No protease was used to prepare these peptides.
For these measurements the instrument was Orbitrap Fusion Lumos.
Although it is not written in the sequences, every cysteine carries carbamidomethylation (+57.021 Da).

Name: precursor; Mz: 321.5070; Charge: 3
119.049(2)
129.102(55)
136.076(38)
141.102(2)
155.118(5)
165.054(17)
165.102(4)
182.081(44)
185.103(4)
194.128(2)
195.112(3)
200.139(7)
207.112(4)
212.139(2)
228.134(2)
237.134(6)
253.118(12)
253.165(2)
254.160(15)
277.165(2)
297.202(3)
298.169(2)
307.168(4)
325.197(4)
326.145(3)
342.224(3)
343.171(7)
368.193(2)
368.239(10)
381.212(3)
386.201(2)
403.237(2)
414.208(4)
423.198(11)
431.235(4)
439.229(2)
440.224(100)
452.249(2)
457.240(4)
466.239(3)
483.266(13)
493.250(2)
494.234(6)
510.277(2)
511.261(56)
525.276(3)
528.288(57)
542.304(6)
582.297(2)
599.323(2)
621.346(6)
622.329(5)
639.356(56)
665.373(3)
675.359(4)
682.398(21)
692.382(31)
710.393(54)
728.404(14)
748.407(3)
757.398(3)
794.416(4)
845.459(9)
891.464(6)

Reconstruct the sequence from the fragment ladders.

From precursor m/z 321.5070 and charge 3+, the neutral mass comes to 961.499 Da.

y series, read from the C-terminus, beginning at water plus a proton (19.018):
y1 182.081: +163.063 = Y
y2 253.118: +71.037 = A
y3 381.212: +128.094 = K
y4 452.249: +71.037 = A
y ion 794.416: +342.167 = a gap that could be R + W
y ion 891.464: +97.048 = P
Interval from the last y ion to the full peptide (MH+): 71.04 = A

The b series is read from the N-terminus and starts from a proton (1.007):
b ion 325.197: +324.190 = a stretch of undetermined residues
b ion 511.261: +186.064 = a gap that could be W, or A + D, or E + G
b ion 582.297: +71.036 = A
b ion 710.393: +128.096 = K
Difference between MH+ less water and the last b ion: 234.10 = a gap that could be A + Y, or F + S, or H + P

The complement of y 794.416 lies 156.10 from b 325.197: R

Result: APR<gap 186.064>AKAY, incomplete where a mass is shown.

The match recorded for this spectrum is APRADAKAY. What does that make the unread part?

186.064: AD, 186.064 by calculation
The peptide's calculated mass is 961.498 Da.

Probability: 0.98
Labelled peaks: 136.08 imm Y | 141.10 a2 | 182.08 y1 | 253.12 y2 | 297.20 a3 | 325.20 b3 | 343.17 int(RAD) | 381.21 y3 | 386.20 int(ADAK) | 414.21 int(RADA) | 440.22 int(PRAD) | 452.25 y4 | 483.27 a5 | 493.25 b5-18 | 494.23 b5-17 | 511.26 b5 | 582.30 b6 | 639.36 int(PRADAK) | 682.40 a7 | 692.38 b7-18 | 710.39 b7 | 794.42 y7 | 891.46 y8